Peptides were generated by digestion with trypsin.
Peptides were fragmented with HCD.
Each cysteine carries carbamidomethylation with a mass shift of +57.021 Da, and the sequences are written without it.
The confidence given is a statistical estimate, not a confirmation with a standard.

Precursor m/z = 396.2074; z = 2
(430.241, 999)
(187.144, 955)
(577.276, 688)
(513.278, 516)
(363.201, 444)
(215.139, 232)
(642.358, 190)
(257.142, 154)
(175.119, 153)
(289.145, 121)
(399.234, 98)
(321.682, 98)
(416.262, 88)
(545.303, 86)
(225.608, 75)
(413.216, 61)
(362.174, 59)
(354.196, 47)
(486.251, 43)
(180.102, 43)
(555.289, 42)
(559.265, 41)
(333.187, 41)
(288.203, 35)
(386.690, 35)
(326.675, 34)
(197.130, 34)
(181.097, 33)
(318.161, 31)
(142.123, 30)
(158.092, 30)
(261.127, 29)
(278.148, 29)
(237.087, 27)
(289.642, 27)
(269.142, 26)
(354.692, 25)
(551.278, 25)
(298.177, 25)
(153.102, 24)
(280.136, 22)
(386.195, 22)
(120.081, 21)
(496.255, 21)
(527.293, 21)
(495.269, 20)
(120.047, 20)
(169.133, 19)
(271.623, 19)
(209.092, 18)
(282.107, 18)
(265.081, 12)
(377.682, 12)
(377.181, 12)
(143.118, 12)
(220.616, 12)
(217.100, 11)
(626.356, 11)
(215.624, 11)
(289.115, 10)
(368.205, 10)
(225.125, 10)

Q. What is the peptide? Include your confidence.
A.
* TIM[Oxidation]PGTR: 90%

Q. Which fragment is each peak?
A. 158.092 [y1-17] | 175.119 [y1] | 187.144 [a2] | 197.130 [b2-18] | 215.139 [b2] | 215.624 [y4^2+] | 257.142 [y5-64^2+] | 261.127 [IM[Oxidation] internal] | 280.136 [y5-18^2+] | 289.145 [y5^2+] | 298.177 [b3-64] | 333.187 [y3] | 362.174 [b3] | 413.216 [y4-17] | 430.241 [y4] | 513.278 [y5-64] | 559.265 [y5-18] | 577.276 [y5]

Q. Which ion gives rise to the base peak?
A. m/z 430.241: y4, the last 4 residues (PGTR), charge 1+.

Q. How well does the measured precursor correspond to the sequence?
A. Taking 396.2076 as the calculated m/z, the error equals -0.6 ppm.